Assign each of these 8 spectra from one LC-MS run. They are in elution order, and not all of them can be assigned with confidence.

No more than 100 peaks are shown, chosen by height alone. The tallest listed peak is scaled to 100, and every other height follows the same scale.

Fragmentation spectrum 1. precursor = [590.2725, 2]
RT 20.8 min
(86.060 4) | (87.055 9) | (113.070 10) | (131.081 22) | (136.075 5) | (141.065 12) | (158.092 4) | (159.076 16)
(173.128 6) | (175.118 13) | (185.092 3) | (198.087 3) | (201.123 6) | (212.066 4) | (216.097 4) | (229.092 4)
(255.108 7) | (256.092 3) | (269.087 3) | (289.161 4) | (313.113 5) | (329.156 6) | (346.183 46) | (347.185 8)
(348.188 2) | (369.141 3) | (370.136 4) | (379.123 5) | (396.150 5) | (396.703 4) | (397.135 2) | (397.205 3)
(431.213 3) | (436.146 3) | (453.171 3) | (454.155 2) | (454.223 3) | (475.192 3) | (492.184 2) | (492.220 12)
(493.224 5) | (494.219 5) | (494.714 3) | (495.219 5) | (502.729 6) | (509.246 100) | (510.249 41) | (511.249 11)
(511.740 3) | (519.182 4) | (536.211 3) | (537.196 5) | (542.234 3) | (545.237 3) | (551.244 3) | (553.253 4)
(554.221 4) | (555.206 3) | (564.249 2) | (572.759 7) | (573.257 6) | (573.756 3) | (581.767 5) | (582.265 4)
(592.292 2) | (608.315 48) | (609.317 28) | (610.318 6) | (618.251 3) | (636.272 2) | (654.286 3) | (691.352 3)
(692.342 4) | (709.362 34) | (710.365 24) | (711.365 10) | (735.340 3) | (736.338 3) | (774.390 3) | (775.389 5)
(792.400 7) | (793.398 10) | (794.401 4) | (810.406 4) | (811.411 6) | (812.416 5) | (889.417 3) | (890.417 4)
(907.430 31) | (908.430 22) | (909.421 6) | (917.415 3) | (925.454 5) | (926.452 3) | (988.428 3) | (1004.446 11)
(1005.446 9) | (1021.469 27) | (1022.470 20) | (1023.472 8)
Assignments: 175.12 -> y1+, 289.16 -> y2+, 346.18 -> y3+, 509.25 -> y4+, 608.32 -> y5+, 709.36 -> y6+, 810.41 -> y7+, 907.43 -> y8+, 1021.47 -> y9+, 159.08 -> b2+, 370.14 -> b4+, 158.09 -> y1-NH3+, 329.16 -> y3-NH3+, 492.22 -> y4-NH3+, 691.35 -> y6-H2O+, 692.34 -> y6-NH3+, 792.40 -> y7-H2O+, 396.70 -> y7-H2O++, 889.42 -> y8-H2O+, 1004.45 -> y9-NH3+, 502.73 -> y9-NH3++, 553.25 -> y10-NH3++, 141.07 -> b2-H2O+, 255.11 -> b3-H2O+, 256.09 -> b3-NH3+, 453.17 -> b5-H2O+, 454.16 -> b5-NH3+, 554.22 -> b6-H2O+, 555.21 -> b6-NH3+, 131.08 -> a2+, 173.13 -> internal TV-CO, 198.09 -> internal TN-H2O, 201.12 -> internal TV, 212.07 -> internal NN(-17.03), 216.10 -> internal TN, 313.11 -> internal TNN(-17.03), 87.06 -> immonium N, 136.08 -> immonium Y, 347.19 -> y3+ M+1, 348.19 -> y3+ M+2, 397.21 -> y7-H2O++ M+1, 493.22 -> y4-NH3+ M+1, 510.25 -> y4+ M+1, 511.25 -> y4+ M+2, 609.32 -> y5+ M+1, 610.32 -> y5+ M+2, 710.37 -> y6+ M+1, 711.37 -> y6+ M+2, 908.43 -> y8+ M+1, 1005.45 -> y9-NH3+ M+1, 1022.47 -> y9+ M+1, 1023.47 -> y9+ M+2
Candidate: GTNN(-17.03)TTVYGNR
Posterior probability: 75%

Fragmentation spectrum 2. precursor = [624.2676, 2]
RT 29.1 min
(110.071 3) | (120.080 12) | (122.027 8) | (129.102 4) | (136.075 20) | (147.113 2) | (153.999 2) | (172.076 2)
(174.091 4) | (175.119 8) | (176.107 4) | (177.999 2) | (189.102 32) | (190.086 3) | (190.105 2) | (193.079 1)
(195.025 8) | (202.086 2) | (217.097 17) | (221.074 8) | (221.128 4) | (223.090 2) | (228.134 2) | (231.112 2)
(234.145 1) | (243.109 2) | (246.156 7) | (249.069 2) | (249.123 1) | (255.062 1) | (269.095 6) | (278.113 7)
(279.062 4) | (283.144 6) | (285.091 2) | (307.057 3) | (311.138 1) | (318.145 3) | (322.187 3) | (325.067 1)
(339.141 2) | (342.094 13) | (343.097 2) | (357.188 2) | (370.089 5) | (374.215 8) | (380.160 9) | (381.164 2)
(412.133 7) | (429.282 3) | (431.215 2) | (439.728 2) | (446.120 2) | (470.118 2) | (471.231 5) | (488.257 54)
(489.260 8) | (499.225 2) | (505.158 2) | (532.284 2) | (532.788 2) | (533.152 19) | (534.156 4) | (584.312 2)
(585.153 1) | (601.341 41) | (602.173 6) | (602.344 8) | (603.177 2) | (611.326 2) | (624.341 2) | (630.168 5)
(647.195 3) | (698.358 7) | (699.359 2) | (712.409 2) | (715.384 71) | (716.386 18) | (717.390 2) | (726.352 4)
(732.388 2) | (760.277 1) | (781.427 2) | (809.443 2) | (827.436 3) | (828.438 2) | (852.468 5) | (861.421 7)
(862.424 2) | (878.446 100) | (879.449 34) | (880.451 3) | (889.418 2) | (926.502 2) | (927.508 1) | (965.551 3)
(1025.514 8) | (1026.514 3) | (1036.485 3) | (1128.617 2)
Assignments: 175.12 -> y1+, 246.16 -> y2+, 374.22 -> y3+, 488.26 -> y4+, 601.34 -> y5+, 715.38 -> y6+, 878.45 -> y7+, 439.73 -> y7++, 1025.51 -> y8+, 370.09 -> b2+, 533.15 -> b3+, 647.20 -> b4+, 760.28 -> b5+, 357.19 -> y3-NH3+, 471.23 -> y4-NH3+, 584.31 -> y5-NH3+, 698.36 -> y6-NH3+, 861.42 -> y7-NH3+, 431.22 -> y7-NH3++, 630.17 -> b4-NH3+, 195.03 -> a1+, 342.09 -> a2+, 505.16 -> a3+, 228.13 -> internal NI, 243.11 -> internal NQ, 278.11 -> internal YN, 283.14 -> internal FY-CO, 311.14 -> internal FY, 120.08 -> immonium F, 136.08 -> immonium Y, 343.10 -> a2+ M+1, 489.26 -> y4+ M+1, 534.16 -> b3+ M+1, 602.34 -> y5+ M+1, 699.36 -> y6-NH3+ M+1, 716.39 -> y6+ M+1, 717.39 -> y6+ M+2, 862.42 -> y7-NH3+ M+1, 879.45 -> y7+ M+1, 880.45 -> y7+ M+2, 1026.51 -> y8+ M+1
Candidate: C(+119.00)FYNINQAR
Posterior probability: 90%

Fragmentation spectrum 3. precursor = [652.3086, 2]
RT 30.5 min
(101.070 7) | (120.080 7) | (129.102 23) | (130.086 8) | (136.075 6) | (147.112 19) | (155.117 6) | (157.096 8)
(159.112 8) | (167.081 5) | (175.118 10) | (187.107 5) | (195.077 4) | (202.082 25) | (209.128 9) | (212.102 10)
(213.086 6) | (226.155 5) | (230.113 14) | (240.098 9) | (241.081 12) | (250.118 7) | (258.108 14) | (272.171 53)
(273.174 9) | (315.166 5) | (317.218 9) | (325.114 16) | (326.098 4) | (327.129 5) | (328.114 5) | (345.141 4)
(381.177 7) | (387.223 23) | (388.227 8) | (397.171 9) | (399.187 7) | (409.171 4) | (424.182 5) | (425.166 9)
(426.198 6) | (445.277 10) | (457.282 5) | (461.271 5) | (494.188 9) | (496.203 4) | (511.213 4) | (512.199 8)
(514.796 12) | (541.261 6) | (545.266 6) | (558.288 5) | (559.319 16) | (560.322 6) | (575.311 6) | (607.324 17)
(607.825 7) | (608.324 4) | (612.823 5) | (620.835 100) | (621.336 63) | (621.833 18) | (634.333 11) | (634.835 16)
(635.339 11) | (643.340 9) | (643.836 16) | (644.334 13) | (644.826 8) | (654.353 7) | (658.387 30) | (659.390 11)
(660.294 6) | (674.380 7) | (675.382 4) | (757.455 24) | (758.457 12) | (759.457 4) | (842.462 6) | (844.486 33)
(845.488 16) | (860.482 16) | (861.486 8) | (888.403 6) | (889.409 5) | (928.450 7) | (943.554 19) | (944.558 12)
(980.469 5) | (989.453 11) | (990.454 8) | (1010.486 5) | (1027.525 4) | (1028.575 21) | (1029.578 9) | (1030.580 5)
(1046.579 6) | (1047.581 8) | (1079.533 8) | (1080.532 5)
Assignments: 175.12 -> y1+, 272.17 -> y2+, 545.27 -> y5+, 660.29 -> y6+, 888.40 -> y8+, 989.45 -> y9+, 202.08 -> b2+, 315.17 -> b3+, 399.19 -> b4-NH3+, 273.17 -> y2+ M+1, 889.41 -> y8+ M+1, 990.45 -> y9+ M+1
Candidate: SNITDIDGTDPR
Posterior probability: 85%

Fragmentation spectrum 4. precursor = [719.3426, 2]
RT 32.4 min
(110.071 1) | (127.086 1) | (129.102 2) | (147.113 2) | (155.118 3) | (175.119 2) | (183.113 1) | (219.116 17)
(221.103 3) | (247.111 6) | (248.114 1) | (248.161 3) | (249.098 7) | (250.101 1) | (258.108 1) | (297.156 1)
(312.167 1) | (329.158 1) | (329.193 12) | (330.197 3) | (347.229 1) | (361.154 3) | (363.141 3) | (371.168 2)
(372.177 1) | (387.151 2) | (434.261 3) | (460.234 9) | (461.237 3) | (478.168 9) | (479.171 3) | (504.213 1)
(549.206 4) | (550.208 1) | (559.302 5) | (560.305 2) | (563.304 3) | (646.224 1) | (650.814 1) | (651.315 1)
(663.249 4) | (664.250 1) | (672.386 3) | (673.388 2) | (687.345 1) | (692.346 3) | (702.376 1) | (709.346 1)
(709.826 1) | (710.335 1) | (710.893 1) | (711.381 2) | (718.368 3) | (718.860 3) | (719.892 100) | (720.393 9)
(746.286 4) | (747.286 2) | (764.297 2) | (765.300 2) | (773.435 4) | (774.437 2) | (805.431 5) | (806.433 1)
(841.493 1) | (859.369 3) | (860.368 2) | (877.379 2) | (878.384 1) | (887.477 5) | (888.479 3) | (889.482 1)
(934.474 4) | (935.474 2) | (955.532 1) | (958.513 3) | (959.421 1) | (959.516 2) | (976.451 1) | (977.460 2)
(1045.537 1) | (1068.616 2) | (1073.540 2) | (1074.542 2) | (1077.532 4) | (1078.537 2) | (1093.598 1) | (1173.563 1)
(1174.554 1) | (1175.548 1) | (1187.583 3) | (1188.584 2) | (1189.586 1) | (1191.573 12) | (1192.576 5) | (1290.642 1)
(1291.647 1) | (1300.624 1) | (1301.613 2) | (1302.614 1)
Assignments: 147.11 -> y1+, 248.16 -> y2+, 347.23 -> y3+, 434.26 -> y4+, 563.30 -> y5+, 692.35 -> y6+, 805.43 -> y7+, 934.47 -> y8+, 1077.53 -> y9+, 1191.57 -> y10+, 1290.64 -> y11+, 247.11 -> b2+, 361.15 -> b3+, 504.21 -> b4+, 129.10 -> y1-H2O+, 1173.56 -> y10-H2O+, 183.11 -> b2-CH4SO+, 297.16 -> b3-CH4SO+, 219.12 -> a2+, 687.35 -> parent-CH4SO++, 710.34 -> parent-H2O++, 372.18 -> internal ELE, 387.15 -> internal NE(+14.02)E, 248.11 -> b2+ M+1, 806.43 -> y7+ M+1, 935.47 -> y8+ M+1, 1078.54 -> y9+ M+1, 1192.58 -> y10+ M+1, 1291.65 -> y11+ M+1
Candidate: M(+15.99)VNE(+14.02)ELEESVTK
Posterior probability: 90%

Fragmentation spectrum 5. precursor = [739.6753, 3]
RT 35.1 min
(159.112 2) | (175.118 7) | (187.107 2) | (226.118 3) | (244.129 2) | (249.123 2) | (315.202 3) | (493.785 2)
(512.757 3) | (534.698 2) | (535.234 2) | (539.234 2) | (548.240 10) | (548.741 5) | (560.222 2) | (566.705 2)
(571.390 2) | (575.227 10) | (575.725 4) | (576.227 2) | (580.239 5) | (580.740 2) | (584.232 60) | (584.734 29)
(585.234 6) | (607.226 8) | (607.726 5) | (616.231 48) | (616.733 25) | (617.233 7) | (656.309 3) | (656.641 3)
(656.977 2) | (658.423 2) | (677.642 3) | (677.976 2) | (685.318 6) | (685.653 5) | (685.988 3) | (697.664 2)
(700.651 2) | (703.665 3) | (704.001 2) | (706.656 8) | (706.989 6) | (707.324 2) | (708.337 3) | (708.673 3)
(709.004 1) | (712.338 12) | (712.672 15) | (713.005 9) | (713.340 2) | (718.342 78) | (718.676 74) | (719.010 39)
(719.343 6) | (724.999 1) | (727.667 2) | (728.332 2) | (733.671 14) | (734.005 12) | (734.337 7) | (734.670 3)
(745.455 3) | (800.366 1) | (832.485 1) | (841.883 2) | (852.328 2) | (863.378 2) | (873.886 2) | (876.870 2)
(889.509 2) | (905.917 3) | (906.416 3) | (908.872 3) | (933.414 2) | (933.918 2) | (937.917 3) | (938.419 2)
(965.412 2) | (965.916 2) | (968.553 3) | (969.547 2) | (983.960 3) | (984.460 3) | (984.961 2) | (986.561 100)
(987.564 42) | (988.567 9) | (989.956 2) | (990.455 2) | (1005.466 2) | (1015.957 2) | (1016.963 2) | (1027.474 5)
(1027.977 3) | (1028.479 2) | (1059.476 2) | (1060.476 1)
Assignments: 175.12 -> y1+, 571.39 -> y5+, 658.42 -> y6+, 745.46 -> y7+, 832.49 -> y8+, 889.51 -> y9+, 986.56 -> y10+, 493.79 -> y10++, 800.37 -> y16++, 873.89 -> y17++, 937.92 -> y18++, 1015.96 -> y20++, 677.64 -> y20+++, 1059.48 -> y21++, 706.66 -> y21+++, 187.11 -> b2+, 244.13 -> b3+, 968.55 -> y10-H2O+, 841.88 -> y17-CH4SO++, 905.92 -> y18-CH4SO++, 983.96 -> y20-CH4SO++, 1027.47 -> y21-CH4SO++, 226.12 -> b3-H2O+, 159.11 -> a2+, 718.34 -> parent-CH4SO+++, 733.67 -> parent-H2O+++, 677.98 -> y20+++ M+1, 706.99 -> y21+++ M+1, 707.32 -> y21+++ M+2, 718.68 -> parent-CH4SO+++ M+1, 719.01 -> parent-CH4SO+++ M+2, 719.34 -> parent-CH4SO+++ M+3, 734.01 -> parent-H2O+++ M+1, 734.34 -> parent-H2O+++ M+2, 734.67 -> parent-H2O+++ M+3, 906.42 -> y18-CH4SO++ M+1, 938.42 -> y18++ M+1, 984.46 -> y20-CH4SO++ M+1, 984.96 -> y20-CH4SO++ M+2, 987.56 -> y10+ M+1, 988.57 -> y10+ M+2, 1027.98 -> y21-CH4SO++ M+1, 1028.48 -> y21-CH4SO++ M+2
Candidate: VSGVQM(+15.99)TQSSGDPGSSSGILIR, carrying a calcium ion in place of two protons (+37.947 Da) at an undetermined site
Posterior probability: 90%

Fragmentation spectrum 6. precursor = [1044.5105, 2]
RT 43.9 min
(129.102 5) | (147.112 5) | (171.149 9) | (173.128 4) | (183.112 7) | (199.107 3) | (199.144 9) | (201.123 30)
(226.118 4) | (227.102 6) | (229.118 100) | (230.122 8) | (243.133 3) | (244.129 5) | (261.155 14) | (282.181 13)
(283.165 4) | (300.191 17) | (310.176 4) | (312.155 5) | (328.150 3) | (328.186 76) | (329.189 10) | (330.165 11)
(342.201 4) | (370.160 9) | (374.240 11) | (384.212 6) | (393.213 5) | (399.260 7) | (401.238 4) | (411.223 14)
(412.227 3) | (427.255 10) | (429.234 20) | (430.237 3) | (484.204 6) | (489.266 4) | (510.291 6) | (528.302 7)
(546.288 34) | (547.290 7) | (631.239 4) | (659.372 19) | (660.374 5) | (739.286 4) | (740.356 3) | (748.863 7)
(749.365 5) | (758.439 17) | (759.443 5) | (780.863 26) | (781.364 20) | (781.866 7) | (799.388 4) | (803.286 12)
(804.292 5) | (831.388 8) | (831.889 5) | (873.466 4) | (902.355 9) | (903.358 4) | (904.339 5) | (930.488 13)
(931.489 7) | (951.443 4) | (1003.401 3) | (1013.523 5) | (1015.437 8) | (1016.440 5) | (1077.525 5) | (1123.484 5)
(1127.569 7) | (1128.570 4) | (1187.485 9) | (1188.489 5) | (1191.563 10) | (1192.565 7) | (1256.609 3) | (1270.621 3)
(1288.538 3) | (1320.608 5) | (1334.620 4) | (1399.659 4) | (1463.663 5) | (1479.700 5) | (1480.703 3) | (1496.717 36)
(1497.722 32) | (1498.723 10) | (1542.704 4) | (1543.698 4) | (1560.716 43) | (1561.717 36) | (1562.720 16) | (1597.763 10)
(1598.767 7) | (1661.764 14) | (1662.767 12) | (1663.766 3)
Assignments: 147.11 -> y1+, 261.16 -> y2+, 374.24 -> y3+, 489.27 -> y4+, 546.29 -> y5+, 659.37 -> y6+, 758.44 -> y7+, 873.47 -> y8+, 930.49 -> y9+, 1077.53 -> y10+, 1191.56 -> y11+, 1320.61 -> y12+, 1463.66 -> y13+, 1560.72 -> y14+, 780.86 -> y14++, 1661.76 -> y15+, 831.39 -> y15++, 229.12 -> b2+, 328.19 -> b3+, 427.26 -> b4+, 528.30 -> b5+, 129.10 -> y1-H2O+, 244.13 -> y2-NH3+, 1013.52 -> y10-CH4SO+, 1127.57 -> y11-CH4SO+, 1256.61 -> y12-CH4SO+, 1399.66 -> y13-CH4SO+, 1496.72 -> y14-CH4SO+, 1542.70 -> y14-H2O+, 748.86 -> y14-CH4SO++, 1597.76 -> y15-CH4SO+, 799.39 -> y15-CH4SO++, 310.18 -> b3-H2O+, 510.29 -> b5-H2O+, 201.12 -> a2+, 300.19 -> a3+, 399.26 -> a4+, 171.15 -> internal VV-CO, 199.11 -> internal TP, 199.14 -> internal VV, 370.16 -> internal PE(+14.02)E, 429.23 -> internal EVVT, 484.20 -> internal PE(+14.02)EN, 631.24 -> internal PE(+14.02)ENM(+15.99), 230.12 -> b2+ M+1, 329.19 -> b3+ M+1, 430.24 -> internal EVVT M+1, 547.29 -> y5+ M+1, 660.37 -> y6+ M+1, 749.37 -> y14-CH4SO++ M+1, 759.44 -> y7+ M+1, 781.36 -> y14++ M+1, 781.87 -> y14++ M+2, 831.89 -> y15++ M+1, 931.49 -> y9+ M+1, 1128.57 -> y11-CH4SO+ M+1, 1192.57 -> y11+ M+1, 1497.72 -> y14-CH4SO+ M+1, 1498.72 -> y14-CH4SO+ M+2, 1543.70 -> y14-H2O+ M+1, 1561.72 -> y14+ M+1, 1562.72 -> y14+ M+2, 1598.77 -> y15-CH4SO+ M+1, 1662.77 -> y15+ M+1, 1663.77 -> y15+ M+2
Candidate: VEVVTPE(+14.02)ENM(+15.99)GDVIGDLNK
Posterior probability: 70%
Close rivals: VEVVTPEE(+14.02)NM(+15.99)GDVIGDLNK (prob. 20%)
Positional isomers that this scan does not fully resolve.

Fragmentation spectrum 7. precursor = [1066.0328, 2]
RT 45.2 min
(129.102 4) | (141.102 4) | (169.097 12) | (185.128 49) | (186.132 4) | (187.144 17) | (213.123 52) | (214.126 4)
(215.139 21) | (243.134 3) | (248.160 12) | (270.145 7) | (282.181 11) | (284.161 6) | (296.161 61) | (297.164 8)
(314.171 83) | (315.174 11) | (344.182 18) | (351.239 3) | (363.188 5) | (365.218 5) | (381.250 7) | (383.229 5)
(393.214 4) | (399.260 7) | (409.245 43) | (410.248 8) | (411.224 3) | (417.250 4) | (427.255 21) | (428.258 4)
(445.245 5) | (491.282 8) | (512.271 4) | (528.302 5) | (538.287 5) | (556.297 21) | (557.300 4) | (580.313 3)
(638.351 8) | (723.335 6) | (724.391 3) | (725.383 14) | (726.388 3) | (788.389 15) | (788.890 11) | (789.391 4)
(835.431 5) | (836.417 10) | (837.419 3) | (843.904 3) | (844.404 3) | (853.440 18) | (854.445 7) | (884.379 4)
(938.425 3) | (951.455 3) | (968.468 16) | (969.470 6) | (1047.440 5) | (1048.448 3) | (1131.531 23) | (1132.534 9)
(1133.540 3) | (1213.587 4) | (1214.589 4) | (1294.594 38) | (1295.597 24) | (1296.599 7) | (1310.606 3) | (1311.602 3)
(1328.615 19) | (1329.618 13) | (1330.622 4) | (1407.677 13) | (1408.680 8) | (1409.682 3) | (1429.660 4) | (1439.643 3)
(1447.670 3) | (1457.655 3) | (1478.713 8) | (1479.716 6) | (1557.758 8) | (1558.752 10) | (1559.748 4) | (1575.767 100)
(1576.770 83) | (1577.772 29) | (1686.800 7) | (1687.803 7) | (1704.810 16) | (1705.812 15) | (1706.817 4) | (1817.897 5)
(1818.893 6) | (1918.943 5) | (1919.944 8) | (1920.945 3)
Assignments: 248.16 -> y2+, 363.19 -> y3+, 491.28 -> y4+, 638.35 -> y5+, 725.38 -> y6+, 853.44 -> y7+, 968.47 -> y8+, 1131.53 -> y9+, 1294.59 -> y10+, 1407.68 -> y11+, 1478.71 -> y12+, 1575.77 -> y13+, 788.39 -> y13++, 1704.81 -> y14+, 1817.90 -> y15+, 1918.94 -> y16+, 213.12 -> b2+, 314.17 -> b3+, 427.26 -> b4+, 556.30 -> b5+, 724.39 -> b7+, 129.10 -> y1-H2O+, 835.43 -> y7-H2O+, 836.42 -> y7-NH3+, 1557.76 -> y13-H2O+, 1558.75 -> y13-NH3+, 1686.80 -> y14-H2O+, 843.90 -> y14-H2O++, 844.40 -> y14-NH3++, 296.16 -> b3-H2O+, 409.25 -> b4-H2O+, 538.29 -> b5-H2O+, 185.13 -> a2+, 399.26 -> a4+, 528.30 -> a5+, 141.10 -> internal PA-CO, 169.10 -> internal PA, 187.14 -> internal TI-CO, 215.14 -> internal TI, 243.13 -> internal IE, 282.18 -> internal PAI, 344.18 -> internal TIE, 411.22 -> internal IEPA, 445.25 -> internal PAIY, 723.34 -> internal PAIYYD, 186.13 -> a2+ M+1, 214.13 -> b2+ M+1, 297.16 -> b3-H2O+ M+1, 315.17 -> b3+ M+1, 410.25 -> b4-H2O+ M+1, 428.26 -> b4+ M+1, 557.30 -> b5+ M+1, 726.39 -> y6+ M+1, 788.89 -> y13++ M+1, 789.39 -> y13++ M+2, 837.42 -> y7-NH3+ M+1, 854.45 -> y7+ M+1, 969.47 -> y8+ M+1, 1132.53 -> y9+ M+1, 1133.54 -> y9+ M+2, 1295.60 -> y10+ M+1, 1296.60 -> y10+ M+2, 1408.68 -> y11+ M+1, 1409.68 -> y11+ M+2, 1479.72 -> y12+ M+1, 1559.75 -> y13-NH3+ M+1, 1576.77 -> y13+ M+1, 1577.77 -> y13+ M+2, 1687.80 -> y14-H2O+ M+1, 1705.81 -> y14+ M+1, 1706.82 -> y14+ M+2, 1818.89 -> y15+ M+1, 1919.94 -> y16+ M+1, 1920.95 -> y16+ M+2
Candidate: (+26.02)-SVTIEPAIYYDQSFKDTK
Posterior probability: 90%

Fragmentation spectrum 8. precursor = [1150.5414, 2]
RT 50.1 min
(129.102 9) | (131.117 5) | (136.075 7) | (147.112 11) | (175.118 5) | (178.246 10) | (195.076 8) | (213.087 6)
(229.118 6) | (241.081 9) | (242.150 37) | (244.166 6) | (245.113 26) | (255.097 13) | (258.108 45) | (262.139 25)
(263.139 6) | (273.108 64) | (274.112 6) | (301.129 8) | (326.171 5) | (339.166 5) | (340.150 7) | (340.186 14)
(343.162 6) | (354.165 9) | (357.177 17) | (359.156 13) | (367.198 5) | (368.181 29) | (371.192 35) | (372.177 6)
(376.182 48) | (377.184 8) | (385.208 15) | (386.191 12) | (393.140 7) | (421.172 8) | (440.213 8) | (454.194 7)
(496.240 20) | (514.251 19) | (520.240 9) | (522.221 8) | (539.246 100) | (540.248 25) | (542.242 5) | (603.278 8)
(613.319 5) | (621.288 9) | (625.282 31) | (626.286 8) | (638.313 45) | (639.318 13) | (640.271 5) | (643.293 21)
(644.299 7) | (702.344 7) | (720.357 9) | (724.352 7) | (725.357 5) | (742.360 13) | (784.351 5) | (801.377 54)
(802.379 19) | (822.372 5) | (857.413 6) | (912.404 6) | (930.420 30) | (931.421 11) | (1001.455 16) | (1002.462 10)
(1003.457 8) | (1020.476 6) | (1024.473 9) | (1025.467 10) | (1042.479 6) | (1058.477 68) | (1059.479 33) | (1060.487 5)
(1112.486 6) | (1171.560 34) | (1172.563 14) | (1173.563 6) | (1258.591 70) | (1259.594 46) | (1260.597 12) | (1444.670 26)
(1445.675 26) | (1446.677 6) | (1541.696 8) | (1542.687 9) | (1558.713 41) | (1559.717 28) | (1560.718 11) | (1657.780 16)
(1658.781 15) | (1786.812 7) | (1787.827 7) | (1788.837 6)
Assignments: 147.11 -> y1+, 262.14 -> y2+, 376.18 -> y3+, 539.25 -> y4+, 638.31 -> y5+, 801.38 -> y6+, 930.42 -> y7+, 1001.46 -> y8+, 1058.48 -> y9+, 1171.56 -> y10+, 1258.59 -> y11+, 1444.67 -> y12+, 1558.71 -> y13+, 1657.78 -> y14+, 1786.81 -> y15+, 273.11 -> b2+, 386.19 -> b3+, 514.25 -> b4+, 643.29 -> b5+, 742.36 -> b6+, 1042.48 -> b8+, 129.10 -> y1-H2O+, 359.16 -> y3-NH3+, 522.22 -> y4-NH3+, 621.29 -> y5-NH3+, 784.35 -> y6-NH3+, 912.40 -> y7-H2O+, 1541.70 -> y13-NH3+, 255.10 -> b2-H2O+, 368.18 -> b3-H2O+, 496.24 -> b4-H2O+, 625.28 -> b5-H2O+, 724.35 -> b6-H2O+, 1024.47 -> b8-H2O+, 1112.49 -> b9-NH3+, 245.11 -> a2+, 229.12 -> internal EV, 242.15 -> internal LQ, 258.11 -> internal QE, 263.14 -> internal YV, 301.13 -> internal NW, 339.17 -> internal QEV-H2O, 343.16 -> internal EVN, 357.18 -> internal QEV, 371.19 -> internal ELQ, 377.18 -> internal VYN, 393.14 -> internal YND, 421.17 -> internal GAEY, 136.08 -> immonium Y, 274.11 -> b2+ M+1, 540.25 -> y4+ M+1, 626.29 -> b5-H2O+ M+1, 639.32 -> y5+ M+1, 644.30 -> b5+ M+1, 725.36 -> b6-H2O+ M+1, 802.38 -> y6+ M+1, 931.42 -> y7+ M+1, 1002.46 -> y8+ M+1, 1003.46 -> y8+ M+2, 1059.48 -> y9+ M+1, 1060.49 -> y9+ M+2, 1172.56 -> y10+ M+1, 1173.56 -> y10+ M+2, 1259.59 -> y11+ M+1, 1260.60 -> y11+ M+2, 1445.68 -> y12+ M+1, 1446.68 -> y12+ M+2, 1542.69 -> y13-NH3+ M+1, 1559.72 -> y13+ M+1, 1560.72 -> y13+ M+2, 1658.78 -> y14+ M+1, 1787.83 -> y15+ M+1, 1788.84 -> y15+ M+2
Candidate: E(+14.02)ELQEVNWSLGAEYVYNDK
Posterior probability: 45%
Close rivals: EE(+14.02)LQEVNWSLGAEYVYNDK (prob. 45%)
Positional isomers that this scan does not fully resolve.

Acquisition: Taxonomy: Prevotella intermedia ATCC 25611 = DSM 20706. Recorded for this sample: strain: ATCC 25611. Protease used: trypsin. The instrument in this experiment was Orbitrap Fusion Lumos.